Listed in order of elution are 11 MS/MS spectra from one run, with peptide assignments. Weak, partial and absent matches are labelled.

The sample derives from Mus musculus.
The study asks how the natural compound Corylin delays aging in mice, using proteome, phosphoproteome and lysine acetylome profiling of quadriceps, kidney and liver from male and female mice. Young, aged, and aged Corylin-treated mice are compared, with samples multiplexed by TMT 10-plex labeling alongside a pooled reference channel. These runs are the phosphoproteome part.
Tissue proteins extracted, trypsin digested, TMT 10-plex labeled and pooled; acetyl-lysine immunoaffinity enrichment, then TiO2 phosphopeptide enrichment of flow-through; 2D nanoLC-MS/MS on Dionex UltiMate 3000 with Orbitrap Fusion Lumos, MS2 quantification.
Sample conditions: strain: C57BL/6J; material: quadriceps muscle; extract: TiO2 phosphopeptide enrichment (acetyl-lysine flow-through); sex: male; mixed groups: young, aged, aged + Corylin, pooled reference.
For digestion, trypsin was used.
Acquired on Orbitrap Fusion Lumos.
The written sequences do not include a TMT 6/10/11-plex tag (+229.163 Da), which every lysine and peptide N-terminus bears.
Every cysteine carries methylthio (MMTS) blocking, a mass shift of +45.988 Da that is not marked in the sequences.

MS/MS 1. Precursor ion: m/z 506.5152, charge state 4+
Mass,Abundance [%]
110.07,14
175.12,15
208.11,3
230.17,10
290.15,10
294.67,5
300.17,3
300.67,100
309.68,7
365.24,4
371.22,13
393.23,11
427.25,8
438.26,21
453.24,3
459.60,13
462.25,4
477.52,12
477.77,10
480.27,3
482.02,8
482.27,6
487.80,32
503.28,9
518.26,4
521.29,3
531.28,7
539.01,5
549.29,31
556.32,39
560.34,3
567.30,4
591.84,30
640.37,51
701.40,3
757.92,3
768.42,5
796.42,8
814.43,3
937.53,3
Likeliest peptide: YSS[+79.9663]PPAHVKVEDR (prob. 0.98)
Formula: C81[13C]8H142N21[15N]2O28P | Precursor error: -1.2 ppm | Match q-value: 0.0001 | From protein: Titin (Ttn, A2ASS6) | Observed mass: 2022.032 Da
Ions assigned: 175.12: y1; 290.15: y2; 518.26: y4; 438.26: y5^2+; 487.80: y6^2+; 556.32: y7^2+; 371.22: y7^3+; 591.84: y8^2+; 640.37: y9^2+; 427.25: y9^3+; 459.60: y10^3+; 393.23: b1; 480.27: b2; 462.25: b2-H2O; 549.29: b3-H3PO4; 814.43: b6-H3PO4; 365.24: a1; 482.02: p-H3PO4^4+; 701.40: internal-KVED; 110.07: immonium H; 230.17: intact tag; 482.27: p-H3PO4^4+ 13C

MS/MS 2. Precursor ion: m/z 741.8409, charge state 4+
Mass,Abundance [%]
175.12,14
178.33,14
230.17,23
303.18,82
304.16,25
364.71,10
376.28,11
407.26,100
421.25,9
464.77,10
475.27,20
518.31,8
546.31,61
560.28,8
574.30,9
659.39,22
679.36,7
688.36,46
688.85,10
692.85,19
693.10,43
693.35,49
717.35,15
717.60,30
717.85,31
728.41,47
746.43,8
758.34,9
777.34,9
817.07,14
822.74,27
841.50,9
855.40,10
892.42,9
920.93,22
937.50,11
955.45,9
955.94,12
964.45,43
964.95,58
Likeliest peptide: SASALS[+79.9663]ISGGEEKSEHS[+79.9663]EAADQR (prob. 0.85); SASALSIS[+79.9663]GGEEKSEHS[+79.9663]EAADQR (prob. 0.10)
The peaks do not settle the modification site.
Formula: C109[13C]8H194N32[15N]2O51P2 | Precursor error: +1.0 ppm | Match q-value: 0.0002 | Observed mass: 2963.334 Da
Ions assigned (first sequence): 175.12: y1; 303.18: y2; 560.28: y5; 475.27: b3; 546.31: b4; 659.39: b5; 758.34: y7-H3PO4; 892.42: y14-H3PO4^2+; 920.93: y15-H3PO4^2+; 964.45: y16-H3PO4^2+; 728.41: b6-H3PO4; 841.50: b7-H3PO4; 937.50: b15-H3PO4^2+; 518.31: a4; 717.35: p-H3PO4^4+; 230.17: intact tag; 717.60: p-H3PO4^4+ 13C; 717.85: p-H3PO4^4+ 13C2; 964.95: y16-H3PO4^2+ 13C

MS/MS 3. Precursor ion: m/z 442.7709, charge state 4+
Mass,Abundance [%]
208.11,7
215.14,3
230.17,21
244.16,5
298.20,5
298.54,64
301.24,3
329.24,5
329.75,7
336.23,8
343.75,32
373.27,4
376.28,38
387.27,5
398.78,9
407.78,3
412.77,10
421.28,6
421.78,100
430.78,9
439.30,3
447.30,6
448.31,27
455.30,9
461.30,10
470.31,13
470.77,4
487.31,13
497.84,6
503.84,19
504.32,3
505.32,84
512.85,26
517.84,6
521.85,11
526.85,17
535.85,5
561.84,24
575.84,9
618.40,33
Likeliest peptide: VKSS[+79.9663]PLIEK (prob. 0.95)
Formula: C69[13C]12H142N14[15N]3O23P | Precursor error: +1.6 ppm | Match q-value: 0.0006 | From protein: CapZ-interacting protein (Rcsd1, Q3UZA1) | Observed mass: 1767.054 Da
Ions assigned: 376.28: y1; 505.32: y2; 618.40: y3; 329.24: b1; 343.75: b2^2+; 387.27: b3^2+; 470.77: b4^2+; 575.84: b6^2+; 487.31: y2-H2O; 244.16: y2-H2O^2+; 421.78: b4-H3PO4^2+; 470.31: b5-H3PO4^2+; 526.85: b6-H3PO4^2+; 301.24: a1; 230.17: intact tag

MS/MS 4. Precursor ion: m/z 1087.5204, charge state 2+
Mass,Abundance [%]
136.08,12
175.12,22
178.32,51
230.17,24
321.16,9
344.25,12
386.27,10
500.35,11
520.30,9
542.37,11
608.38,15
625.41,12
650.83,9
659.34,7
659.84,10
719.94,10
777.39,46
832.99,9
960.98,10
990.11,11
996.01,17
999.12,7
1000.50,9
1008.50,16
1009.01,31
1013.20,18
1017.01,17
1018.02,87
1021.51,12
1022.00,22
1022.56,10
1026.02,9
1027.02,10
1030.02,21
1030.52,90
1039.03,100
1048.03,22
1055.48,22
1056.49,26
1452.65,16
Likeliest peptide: RRT[+79.9663]PSPDYDLYYYR (prob. 0.35); RRTPSPDY[+79.9663]DLYYYR (prob. 0.30); RRTPS[+79.9663]PDYDLYYYR (prob. 0.20)
The peaks do not settle the modification site.
From protein: Titin (Ttn, A2ASS6) | Observed mass: 2173.026 Da
Ions assigned (first sequence): 175.12: y1; 777.39: y5; 1055.48: y7; 386.27: b1; 542.37: b2; 321.16: y2-NH3; 625.41: b3-H3PO4; 136.08: immonium Y; 230.17: intact tag; 1056.49: y7 13C

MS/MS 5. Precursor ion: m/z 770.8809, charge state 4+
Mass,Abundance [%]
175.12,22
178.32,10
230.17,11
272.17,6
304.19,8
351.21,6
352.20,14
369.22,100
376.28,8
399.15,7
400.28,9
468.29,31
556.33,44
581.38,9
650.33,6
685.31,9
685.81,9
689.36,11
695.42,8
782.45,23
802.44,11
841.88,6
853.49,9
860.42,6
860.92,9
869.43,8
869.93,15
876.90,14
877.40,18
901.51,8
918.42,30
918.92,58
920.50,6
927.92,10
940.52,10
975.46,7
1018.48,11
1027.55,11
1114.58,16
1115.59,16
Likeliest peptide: AVSS[+79.9663]PPTS[+79.9663]PRPGSAATISSSASNIVPPR (prob. 0.70); AVS[+79.9663]SPPTS[+79.9663]PRPGSAATISSSASNIVPPR (prob. 0.15); AVSS[+79.9663]PPT[+79.9663]SPRPGSAATISSSASNIVPPR (prob. 0.10)
The peaks do not settle the modification site.
From protein: Signal recognition particle subunit SRP72 (Srp72, F8VQC1) | Observed mass: 3079.494 Da
Ions assigned (first sequence): 175.12: y1; 272.17: y2; 369.22: y3; 468.29: y4; 581.38: y5; 695.42: y6; 782.45: y7; 853.49: y8; 940.52: y9; 1027.55: y10; 1114.58: y11; 400.28: b2; 685.31: b10^2+; 876.90: b15^2+; 351.21: y3-H2O; 352.20: y3-NH3; 556.33: b4-H3PO4; 1018.48: b8-H3PO4; 918.42: b16-H2O^2+; 918.92: b16-NH3^2+; 975.46: b17-NH3^2+; 230.17: intact tag; 685.81: b10^2+ 13C; 877.40: b15^2+ 13C; 1115.59: y11 13C

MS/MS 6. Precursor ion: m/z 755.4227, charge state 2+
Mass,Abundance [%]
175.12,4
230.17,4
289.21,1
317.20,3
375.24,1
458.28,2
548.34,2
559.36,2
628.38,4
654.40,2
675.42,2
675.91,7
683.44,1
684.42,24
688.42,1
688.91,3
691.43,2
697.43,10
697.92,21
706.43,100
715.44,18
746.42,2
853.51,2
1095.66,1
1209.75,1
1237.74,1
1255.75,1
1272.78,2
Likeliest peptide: SPLRTS[+79.9663]LASLR (prob. 0.90); SPLRT[+79.9663]SLASLR (prob. 0.05)
The peaks do not settle the modification site.
Formula: C59[13C]4H114N18[15N]O21P | Precursor error: +2.0 ppm | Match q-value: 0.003 | From protein: Junctophilin-1 (Jph1, Q9ET80) | Observed mass: 1508.831 Da
Ions assigned (first sequence): 175.12: y1; 375.24: y3; 559.36: y5; 317.20: b1; 683.44: b4; 628.38: y6-H3PO4; 1095.66: y10-H3PO4; 548.34: y10-H3PO4^2+; 853.51: b6-H3PO4; 1237.74: b10-H3PO4; 289.21: a1; 706.43: p-H3PO4^2+; 746.42: p-H2O^2+; 230.17: intact tag

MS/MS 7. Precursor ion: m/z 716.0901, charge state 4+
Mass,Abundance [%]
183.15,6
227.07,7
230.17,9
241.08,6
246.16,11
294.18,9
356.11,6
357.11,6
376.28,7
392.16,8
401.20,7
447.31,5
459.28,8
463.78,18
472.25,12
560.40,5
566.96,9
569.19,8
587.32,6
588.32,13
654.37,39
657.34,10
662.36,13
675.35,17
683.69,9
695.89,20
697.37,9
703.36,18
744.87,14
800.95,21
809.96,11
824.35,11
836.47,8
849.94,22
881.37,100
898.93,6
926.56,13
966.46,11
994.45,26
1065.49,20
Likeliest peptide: TQESCGIAPLT[+79.9663]PSQS[+79.9663]PKPEAR (prob. 0.80); TQESCGIAPLT[+79.9663]PS[+79.9663]QSPKPEAR (prob. 0.15)
The peaks do not settle the modification site.
From protein: Heat shock 70 kDa protein 12B (Hspa12b, Q9CZJ2) | Observed mass: 2860.331 Da
Ions assigned (first sequence): 246.16: y2; 472.25: y4; 926.56: y6; 463.78: y6^2+; 703.36: y10^2+; 898.93: y13^2+; 459.28: b2; 588.32: b3; 675.35: b4; 824.35: b5; 881.37: b6; 994.45: b7; 1065.49: b8; 654.37: y10-H3PO4^2+; 744.87: y11-H3PO4^2+; 849.94: y13-H3PO4^2+; 657.34: b4-H2O; 966.46: a7; 392.16: internal-PLT[+79.9663]; 230.17: intact tag

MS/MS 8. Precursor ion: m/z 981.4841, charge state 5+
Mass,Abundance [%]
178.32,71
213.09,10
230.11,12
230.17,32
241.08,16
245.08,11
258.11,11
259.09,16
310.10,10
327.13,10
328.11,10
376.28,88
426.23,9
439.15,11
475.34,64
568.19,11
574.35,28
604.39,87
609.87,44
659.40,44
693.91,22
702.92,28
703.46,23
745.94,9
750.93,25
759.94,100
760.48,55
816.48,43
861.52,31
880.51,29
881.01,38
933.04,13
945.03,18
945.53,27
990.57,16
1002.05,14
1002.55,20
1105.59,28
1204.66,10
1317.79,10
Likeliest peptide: FKVQGEAVSNIQENTQT[+79.9663]PTVQEESEEEEVDETGVEVK (prob. 0.55); FKVQGEAVSNIQENTQTPTVQEES[+79.9663]EEEEVDETGVEVK (prob. 0.25); FKVQGEAVSNIQENTQTPT[+79.9663]VQEESEEEEVDETGVEVK (prob. 0.15); FKVQGEAVSNIQENT[+79.9663]QTPTVQEESEEEEVDETGVEVK (prob. 0.05)
The peaks do not settle the modification site.
From protein: Nascent polypeptide-associated complex subunit alpha (Naca, Q60817) | Observed mass: 4902.384 Da
Ions assigned (first sequence): 376.28: y1; 475.34: y2; 604.39: y3; 703.46: y4; 760.48: y5; 861.52: y6; 990.57: y7; 1105.59: y8; 1204.66: y9; 574.35: b6^2+; 609.87: b7^2+; 1317.79: b8; 659.40: b8^2+; 702.92: b9^2+; 759.94: b10^2+; 816.48: b11^2+; 880.51: b12^2+; 945.03: b13^2+; 1002.05: b14^2+; 693.91: b9-H2O^2+; 750.93: b10-H2O^2+; 230.11: internal-TQ; 241.08: internal-EE-H2O; 245.08: internal-DE; 258.11: internal-QE; 259.09: internal-EE; 426.23: internal-PTVQ; 230.17: intact tag; 881.01: b12^2+ 13C; 945.53: b13^2+ 13C; 1002.55: b14^2+ 13C

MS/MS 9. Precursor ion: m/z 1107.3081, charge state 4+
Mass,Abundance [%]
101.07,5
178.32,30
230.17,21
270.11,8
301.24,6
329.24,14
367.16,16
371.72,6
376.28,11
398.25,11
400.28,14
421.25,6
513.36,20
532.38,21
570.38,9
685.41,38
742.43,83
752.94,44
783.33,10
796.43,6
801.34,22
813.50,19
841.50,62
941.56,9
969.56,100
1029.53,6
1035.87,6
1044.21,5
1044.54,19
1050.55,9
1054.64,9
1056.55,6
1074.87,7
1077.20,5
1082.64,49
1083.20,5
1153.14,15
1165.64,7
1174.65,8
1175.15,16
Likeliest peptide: VALGDGVQLPPGDYSTT[+79.9663]PGGTLFSTT[+79.9663]PGGTRIIYDRK (prob. 0.25); VALGDGVQLPPGDYSTT[+79.9663]PGGTLFS[+79.9663]TTPGGTRIIYDRK (prob. 0.10); VALGDGVQLPPGDYS[+79.9663]TTPGGTLFSTT[+79.9663]PGGTRIIYDRK (prob. 0.10); VALGDGVQLPPGDY[+79.9663]STTPGGTLFSTT[+79.9663]PGGTRIIYDRK (prob. 0.05)
The peaks do not settle the modification site.
Observed mass: 4425.203 Da
Ions assigned (first sequence): 376.28: y1; 532.38: y2; 398.25: y7^3+; 752.94: y11^2+; 329.24: b1; 400.28: b2; 513.36: b3; 570.38: b4; 685.41: b5; 742.43: b6; 841.50: b7; 969.56: b8; 1082.64: b9; 1174.65: y20-H3PO4^2+; 301.24: a1; 813.50: a7; 941.56: a8; 1054.64: a9; 270.11: internal-PGD; 367.16: internal-PPGD; 101.07: immonium Q; 230.17: intact tag; 1175.15: y20-H3PO4^2+ 13C

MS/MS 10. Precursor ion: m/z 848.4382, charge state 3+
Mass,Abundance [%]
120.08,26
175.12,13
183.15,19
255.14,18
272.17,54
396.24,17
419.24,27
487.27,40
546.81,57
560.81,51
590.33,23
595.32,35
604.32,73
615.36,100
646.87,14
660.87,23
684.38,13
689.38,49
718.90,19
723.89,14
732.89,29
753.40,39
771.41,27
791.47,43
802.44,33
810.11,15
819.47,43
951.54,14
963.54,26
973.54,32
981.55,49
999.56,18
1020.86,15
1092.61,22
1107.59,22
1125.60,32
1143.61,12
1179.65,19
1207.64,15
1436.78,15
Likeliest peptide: RTFGGAPGFSLGSPLSS[+79.9663]PVFPR (prob. 0.95)
Formula: C111[13C]4H177N29[15N]O33P | Precursor error: -0.3 ppm | From protein: Desmin (Des, P31001) | Observed mass: 2542.293 Da
Ions assigned: 175.12: y1; 272.17: y2; 419.24: y3; 615.36: y5; 819.47: b6; 973.54: b8; 487.27: b8^2+; 560.81: b9^2+; 1207.64: b10; 604.32: b10^2+; 660.87: b11^2+; 689.38: b12^2+; 732.89: b13^2+; 255.14: y2-NH3; 684.38: y6-H3PO4; 771.41: y7-H3PO4; 981.55: y9-H3PO4; 1125.60: y11-H3PO4; 802.44: b6-NH3; 595.32: b10-H2O^2+; 723.89: b13-H2O^2+; 791.47: a6; 1179.65: a10; 120.08: immonium F

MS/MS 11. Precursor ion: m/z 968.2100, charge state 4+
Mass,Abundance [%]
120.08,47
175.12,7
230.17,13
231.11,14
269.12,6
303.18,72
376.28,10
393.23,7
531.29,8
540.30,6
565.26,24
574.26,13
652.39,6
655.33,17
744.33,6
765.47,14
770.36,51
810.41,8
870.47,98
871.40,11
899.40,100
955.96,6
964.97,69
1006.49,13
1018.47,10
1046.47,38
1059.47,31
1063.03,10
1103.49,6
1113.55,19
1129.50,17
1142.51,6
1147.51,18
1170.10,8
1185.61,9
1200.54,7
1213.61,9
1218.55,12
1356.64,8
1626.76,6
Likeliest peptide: YFDDEFTAQSITIT[+79.9663]PPDRYDSLDPLELDQR (prob. 0.99)
Formula: C166[13C]4H255N39[15N]O61P | Precursor error: +4.8 ppm | From protein: RAC-beta serine/threonine-protein kinase (Akt2, Q60823) | Observed mass: 3868.811 Da
Ions assigned: 175.12: y1; 303.18: y2; 531.29: y4; 870.47: y7; 1185.61: y10; 810.41: y13^2+; 964.97: y16^2+; 393.23: b1; 540.30: b2; 655.33: b3; 770.36: b4; 899.40: b5; 1046.47: b6; 1147.51: b7; 1218.55: b8; 955.96: y16-H2O^2+; 1006.49: y17-H3PO4^2+; 1063.03: y18-H3PO4^2+; 1113.55: y19-H3PO4^2+; 1170.10: y20-H3PO4^2+; 1213.61: y21-H3PO4^2+; 1129.50: b7-H2O; 1200.54: b8-H2O; 871.40: a5; 1018.47: a6; 744.33: internal-PPDRYD; 120.08: immonium F; 230.17: intact tag